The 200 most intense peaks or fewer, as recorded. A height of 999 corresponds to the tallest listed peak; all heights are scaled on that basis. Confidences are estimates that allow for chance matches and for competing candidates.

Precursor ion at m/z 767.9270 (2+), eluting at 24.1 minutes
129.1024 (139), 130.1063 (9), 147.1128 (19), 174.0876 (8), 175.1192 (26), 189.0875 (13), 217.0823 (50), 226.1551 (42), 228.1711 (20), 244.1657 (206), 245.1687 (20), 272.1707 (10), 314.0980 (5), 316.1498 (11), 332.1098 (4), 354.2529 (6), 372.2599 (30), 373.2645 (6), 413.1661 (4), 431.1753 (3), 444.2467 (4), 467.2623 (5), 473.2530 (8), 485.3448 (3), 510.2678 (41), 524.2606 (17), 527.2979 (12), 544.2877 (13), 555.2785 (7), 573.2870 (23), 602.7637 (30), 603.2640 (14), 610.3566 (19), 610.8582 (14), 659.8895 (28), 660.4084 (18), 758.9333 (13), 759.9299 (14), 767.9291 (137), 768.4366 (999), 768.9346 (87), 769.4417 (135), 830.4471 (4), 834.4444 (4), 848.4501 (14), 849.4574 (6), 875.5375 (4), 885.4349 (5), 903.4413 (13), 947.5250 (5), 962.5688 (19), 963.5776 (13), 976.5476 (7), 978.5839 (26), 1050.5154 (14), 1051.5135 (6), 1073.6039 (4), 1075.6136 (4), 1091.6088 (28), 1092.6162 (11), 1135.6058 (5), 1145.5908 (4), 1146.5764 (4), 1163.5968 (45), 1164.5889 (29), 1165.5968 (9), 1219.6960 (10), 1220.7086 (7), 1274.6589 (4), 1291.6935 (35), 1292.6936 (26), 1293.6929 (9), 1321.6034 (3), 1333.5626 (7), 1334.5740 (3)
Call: SEVKESKDFIKPK
Confidence: 99%
Mods: none; Molecular formula: C69H115N17O22; Bonds covered: 10 of 12; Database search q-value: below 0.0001; Precursor neutral mass: 1533.839 Da
Peak identities: y1 (147.1128); y2 (244.1657); y3 (372.2599); y4 (485.3448); y7 (875.5375); y8 (962.5688); y9 (1091.6088); y10 (1219.6960); y10++ (610.3566); y11++ (659.8895); b2 (217.0823); b3 (316.1498); b4 (444.2467); b5 (573.2870); b8 (903.4413); b9 (1050.5154); b10 (1163.5968); b11 (1291.6935); y1-H2O (129.1024); y2-H2O (226.1551); y3-H2O (354.2529); y9-H2O (1073.6039); b5-H2O (555.2785); b8-H2O (885.4349); b10-H2O (1145.5908); b10-NH3 (1146.5764); b11-NH3 (1274.6589); a2 (189.0875); a10 (1135.6058); parent++ (767.9291); int. VK (228.1711); y1-H2O isotope (130.1063); y2 isotope (245.1687); y3 isotope (373.2645); y10++ isotope (610.8582); y8 isotope (963.5776); b9 isotope (1051.5135); y9 isotope (1092.6162); y10 isotope (1220.7086); b11 isotope (1292.6936); b11 2nd isotope (1293.6929)

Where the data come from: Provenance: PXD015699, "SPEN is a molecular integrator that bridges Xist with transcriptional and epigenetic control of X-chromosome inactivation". Origin (species): Mus musculus. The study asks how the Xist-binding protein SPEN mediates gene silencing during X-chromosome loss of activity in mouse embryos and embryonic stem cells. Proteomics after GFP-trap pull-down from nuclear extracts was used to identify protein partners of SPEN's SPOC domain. Sample details: material: nuclear extract; extract: GFP-trap immunoprecipitate. The digesting enzyme was trypsin. Data were collected with HCD fragmentation on Q Exactive HF-X.